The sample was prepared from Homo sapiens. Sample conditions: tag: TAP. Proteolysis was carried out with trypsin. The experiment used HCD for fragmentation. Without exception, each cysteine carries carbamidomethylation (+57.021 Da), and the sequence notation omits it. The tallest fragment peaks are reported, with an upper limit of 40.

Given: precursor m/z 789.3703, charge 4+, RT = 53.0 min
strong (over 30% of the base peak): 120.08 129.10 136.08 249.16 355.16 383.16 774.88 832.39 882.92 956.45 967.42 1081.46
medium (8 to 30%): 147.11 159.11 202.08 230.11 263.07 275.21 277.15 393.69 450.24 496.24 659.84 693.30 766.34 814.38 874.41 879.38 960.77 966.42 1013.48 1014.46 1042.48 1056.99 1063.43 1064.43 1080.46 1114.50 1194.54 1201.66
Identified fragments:
- Imm-F, 120.08
- y1-H2O, 129.10
- Imm-Y, 136.08
- y1, 147.11
- int. SN, 202.08
- a2, 249.16
- int. DM[Oxidation], 263.07
- y2, 275.21
- b2, 277.15
- y11^2, 659.84
- y13^2, 774.88
- b6, 814.38
- y14^2, 832.39
- y15-NH3^2, 874.41
- y15^2, 882.92
- y16^2, 956.45
- y17^2, 1013.48
- y25^3, 1014.46
- b8, 1042.48
- y18^2, 1056.99
- y19^2, 1114.50
Possible sequences: {"IYKDM[Oxidation]FLDSNFTDTESRDHGASWFKK": 0.99}
PTMs: oxidation on M5 | Molecular formula: C141H204N36O45S | Precursor mass error: +0.6 ppm | Intensity explained: 56% | Cleavages seen: 13 of 25 | Protein: Mitogen-activated protein kinase kinase kinase 5 (MAP3K5, Q99683)